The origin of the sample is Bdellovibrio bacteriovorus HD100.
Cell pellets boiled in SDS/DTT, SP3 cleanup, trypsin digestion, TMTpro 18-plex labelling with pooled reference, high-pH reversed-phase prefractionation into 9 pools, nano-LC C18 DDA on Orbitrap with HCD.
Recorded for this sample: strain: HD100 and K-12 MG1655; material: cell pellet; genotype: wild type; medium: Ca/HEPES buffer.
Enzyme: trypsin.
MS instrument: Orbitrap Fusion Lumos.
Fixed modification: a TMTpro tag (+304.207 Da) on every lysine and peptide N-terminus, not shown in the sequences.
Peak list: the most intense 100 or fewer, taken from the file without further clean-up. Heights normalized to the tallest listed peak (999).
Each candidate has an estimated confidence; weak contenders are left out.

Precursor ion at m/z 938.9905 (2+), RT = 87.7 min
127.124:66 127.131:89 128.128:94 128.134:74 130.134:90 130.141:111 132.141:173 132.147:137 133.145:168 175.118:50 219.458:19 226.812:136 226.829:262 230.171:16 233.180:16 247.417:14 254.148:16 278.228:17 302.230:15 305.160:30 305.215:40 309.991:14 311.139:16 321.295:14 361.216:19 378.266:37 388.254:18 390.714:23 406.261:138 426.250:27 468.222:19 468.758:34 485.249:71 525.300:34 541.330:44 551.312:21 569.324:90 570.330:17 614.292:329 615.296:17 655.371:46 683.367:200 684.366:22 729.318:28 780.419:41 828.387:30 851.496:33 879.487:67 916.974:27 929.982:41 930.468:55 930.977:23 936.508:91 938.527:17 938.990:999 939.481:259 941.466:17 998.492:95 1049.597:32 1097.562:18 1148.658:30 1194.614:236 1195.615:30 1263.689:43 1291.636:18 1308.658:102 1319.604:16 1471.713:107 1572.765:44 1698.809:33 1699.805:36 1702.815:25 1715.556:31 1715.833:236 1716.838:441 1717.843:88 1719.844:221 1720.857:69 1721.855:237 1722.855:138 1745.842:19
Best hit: TYNPVGIVDEYFR
Estimated probability: 99%
PTMs: only the fixed ones
Share of listed intensity explained: 62%
Backbone bonds with an ion: 11 of 12
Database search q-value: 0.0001
Taxon: Bdellovibrio bacteriovorus
Precursor neutral mass: 1875.966 Da
Ion assignments: 127.124 (reporter ion), 127.131 (reporter ion), 128.128 (reporter ion), 128.134 (reporter ion), 130.134 (reporter ion), 130.141 (reporter ion), 132.141 (reporter ion), 132.147 (reporter ion), 133.145 (reporter ion), 175.118 (y1), 254.148 (internal-PVG), 305.160 (y2-NH3), 305.215 (intact tag), 311.139 (internal-YF), 378.266 (a1), 406.261 (b1), 468.222 (y3-NH3), 485.249 (y3), 541.330 (a2), 551.312 (b2-H2O), 569.324 (b2), 570.330 (b2 iso1), 614.292 (y4), 615.296 (y4 iso1), 655.371 (a3), 683.367 (b3), 684.366 (b3 iso1), 729.318 (y5), 780.419 (b4), 828.387 (y6), 851.496 (a5), 879.487 (b5), 929.982 (precursor-H2O²⁺), 930.468 (precursor-NH3²⁺), 930.977 (precursor-NH3²⁺ iso1), 936.508 (b6), 938.990 (precursor²⁺), 941.466 (y7), 998.492 (y8), 1049.597 (b7), 1097.562 (y9), 1148.658 (b8), 1194.614 (y10), 1195.615 (y10 iso1), 1263.689 (b9), 1291.636 (y11-NH3), 1308.658 (y11), 1471.713 (y12)